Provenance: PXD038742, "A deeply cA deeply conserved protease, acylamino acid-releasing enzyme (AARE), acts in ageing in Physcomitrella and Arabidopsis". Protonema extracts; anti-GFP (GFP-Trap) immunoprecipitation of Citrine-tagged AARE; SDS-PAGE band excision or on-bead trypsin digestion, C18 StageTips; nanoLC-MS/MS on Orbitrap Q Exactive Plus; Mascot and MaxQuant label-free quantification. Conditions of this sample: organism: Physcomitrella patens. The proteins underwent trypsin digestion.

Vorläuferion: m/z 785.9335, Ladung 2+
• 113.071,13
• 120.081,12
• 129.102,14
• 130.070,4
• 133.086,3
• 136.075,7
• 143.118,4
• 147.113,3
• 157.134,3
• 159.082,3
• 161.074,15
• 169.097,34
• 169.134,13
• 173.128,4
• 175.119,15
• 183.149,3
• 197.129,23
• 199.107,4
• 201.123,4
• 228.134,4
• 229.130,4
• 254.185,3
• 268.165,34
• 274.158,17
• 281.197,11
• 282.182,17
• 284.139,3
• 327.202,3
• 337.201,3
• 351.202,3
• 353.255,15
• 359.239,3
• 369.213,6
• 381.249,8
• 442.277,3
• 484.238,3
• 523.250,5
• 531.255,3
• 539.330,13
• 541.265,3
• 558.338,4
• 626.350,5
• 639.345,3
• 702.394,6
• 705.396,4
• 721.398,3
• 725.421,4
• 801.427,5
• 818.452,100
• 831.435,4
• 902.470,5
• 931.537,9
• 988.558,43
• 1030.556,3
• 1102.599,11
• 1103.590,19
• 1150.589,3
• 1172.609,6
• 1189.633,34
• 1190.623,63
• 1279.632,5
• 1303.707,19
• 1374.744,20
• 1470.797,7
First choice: VPAISN(+0.98)GLPYAQALR
Estimated confidence: high
Formula: C71H115N19O21
Theoretical neutral mass: 1569.8515 Da
Precursor error: +0.6 ppm
Source protein: Prolyl endopeptidase (LOC112289886, A0A2K1JRJ6)
Location: 731-745
Observed mass: 1569.852 Da
Residues the ladder does not order: V1-P2, A11-Q12, A13-L14
Peak labels:
| m/z | ion |
|---|---|
| 136.075 | imm. Y |
| 169.097 | int PA |
| 169.134 | a2 |
| 173.128 | int IS-CO |
| 175.119 | y1 |
| 197.129 | b2 |
| 201.123 | int IS |
| 268.165 | b3 |
| 282.182 | int PAI |
| 353.255 | a4 |
| 359.239 | y3 |
| 369.213 | int PAIS |
| 381.249 | b4 |
| 484.238 | int PAISN(+0.98) |
| 531.255 | int PYAQA |
| 541.265 | int PAISN(+0.98)G |
| 558.338 | y5 |
| 721.398 | y6 |
| 801.427 | y7-NH3 |
| 818.452 | y7 |
| 931.537 | y8 |
| 988.558 | y9 |
| 1103.590 | y10 |
| 1172.609 | y11-H2O |
| 1190.623 | y11 |
| 1303.707 | y12 |
| 1374.744 | y13 |